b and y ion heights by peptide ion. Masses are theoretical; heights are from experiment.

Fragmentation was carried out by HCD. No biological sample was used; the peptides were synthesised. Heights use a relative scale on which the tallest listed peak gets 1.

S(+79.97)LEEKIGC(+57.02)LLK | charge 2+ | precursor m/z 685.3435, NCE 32
147.1128|0.65 [y1] 260.1969|0.39 [y2] 281.0897|0.09 [b2] 373.2809|0.13 [y3] 480.7810|0.13 [y8^2+] 533.3116|0.11 [y4]
545.3022|0.24 [y9^2+] 590.3331|0.79 [y5] 601.8443|0.26 [y10^2+] 703.4171|0.74 [y6] 831.5121|0.55 [y7] 960.5547|1.00 [y8]
1089.5973|0.39 [y9]

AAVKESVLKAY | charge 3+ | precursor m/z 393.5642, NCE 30
143.0815|0.65 [b2] 182.0812|0.58 [y1] 242.1499|0.08 [b3] 247.6523|0.09 [y4^2+] 253.1183|0.53 [y2] 381.2133|1.00 [y3]
463.7871|0.11 [b9^2+] 469.2713|0.89 [y8^2+] 494.2973|0.85 [y4] 499.3057|0.17 [b10^2+] 518.8055|0.34 [y9^2+] 554.3240|0.23 [y10^2+]
586.3195|0.60 [b6] 593.3657|0.11 [y5] 680.3978|0.31 [y6] 809.4404|0.44 [y7] 937.5353|0.21 [y8]

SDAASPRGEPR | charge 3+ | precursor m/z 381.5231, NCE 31
175.1190|0.15 [y1] 203.0663|0.29 [b2] 272.1717|1.00 [y2] 274.1034|0.05 [b3] 356.1985|0.06 [y6^2+] 399.7145|0.19 [y7^2+]
435.2330|0.31 [y8^2+] 458.2358|0.06 [y4] 470.7516|0.77 [y9^2+] 528.2651|0.29 [y10^2+]

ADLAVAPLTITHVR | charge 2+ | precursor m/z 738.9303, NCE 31
175.1190|0.02 [y1] 187.0713|0.02 [b2] 274.1874|0.01 [y2] 300.1554|0.42 [b3] 371.1925|0.40 [b4] 411.2463|0.03 [y3]
468.7849|0.16 [y8^2+] 470.2609|0.16 [b5] 504.3035|0.09 [y9^2+] 512.2939|0.06 [y4] 541.2980|0.05 [b6] 553.8376|0.01 [y10^2+]
625.3780|0.04 [y5] 726.4257|0.09 [y6] 839.5098|0.05 [y7] 936.5625|1.00 [y8] 1007.5997|0.56 [y9] 1106.6681|0.20 [y10]
1177.7052|0.06 [y11]

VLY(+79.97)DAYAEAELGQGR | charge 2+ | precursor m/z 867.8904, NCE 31
175.1190|0.10 [y1] 213.1598|0.24 [b2] 232.1404|0.11 [y2] 360.1990|0.02 [y3] 417.2205|0.31 [y4] 456.1894|0.20 [b3]
530.3045|0.28 [y5] 571.2164|0.24 [b4] 642.2535|0.18 [b5] 659.3471|0.24 [y6] 730.3842|0.48 [y7] 805.3168|0.04 [b6]
859.4268|0.62 [y8] 876.3539|0.07 [b7] 930.4639|1.00 [y9] 1093.5272|0.78 [y10] 1164.5643|0.29 [y11] 1279.5913|0.35 [y12]
1522.6210|0.32 [y13]

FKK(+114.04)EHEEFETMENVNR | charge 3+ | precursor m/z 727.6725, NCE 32
175.1190|0.18 [y1] 276.1707|0.11 [b2] 289.1619|0.08 [y2] 392.7086|0.07 [b5^2+] 457.2299|0.30 [b6^2+] 502.2732|0.44 [y4]
521.7513|0.32 [b7^2+] 595.2855|0.24 [b8^2+] 631.3158|0.68 [y5] 659.8068|0.25 [b9^2+] 710.3306|0.21 [b10^2+] 762.3563|0.55 [y6]
767.8332|0.12 [y12^2+] 784.4100|0.14 [b5] 863.4040|1.00 [y7] 953.4234|0.32 [y14^2+] 992.4466|0.58 [y8] 1042.4952|0.13 [b7]
1139.5150|0.42 [y9] 1268.5576|0.12 [y10] 1397.6002|0.13 [y11]

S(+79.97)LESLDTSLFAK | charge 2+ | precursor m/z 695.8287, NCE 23
147.1128|0.09 [y1] 218.1499|0.13 [y2] 281.0897|0.23 [b2] 365.2183|0.15 [y3] 410.1323|0.35 [b3] 478.3024|0.06 [y4]
497.1643|0.07 [b4] 555.7875|0.11 [y10^2+] 565.3344|0.11 [y5] 666.3821|0.19 [y6] 781.4091|0.76 [y7] 894.4931|0.34 [y8]
981.5251|1.00 [y9] 1110.5677|0.32 [y10]

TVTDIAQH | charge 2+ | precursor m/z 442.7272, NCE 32
156.0768|1.00 [y1] 201.1234|0.21 [b2] 284.1353|0.05 [y2] 302.1711|0.02 [b3] 355.1725|0.12 [y3] 417.1980|0.01 [b4]
468.2565|0.11 [y4] 583.2834|0.06 [y5] 684.3311|0.30 [y6]

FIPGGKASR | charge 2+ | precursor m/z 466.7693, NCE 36
175.1190|0.17 [y1] 259.6559|0.04 [y5^2+] 261.1598|0.05 [b2] 262.1510|0.02 [y2] 288.1666|0.14 [y6^2+] 333.1881|0.11 [y3]
336.6930|0.99 [y7^2+] 393.2350|0.03 [y8^2+] 461.2831|0.03 [y4] 518.3045|0.18 [y5] 575.3260|0.75 [y6] 672.3787|1.00 [y7]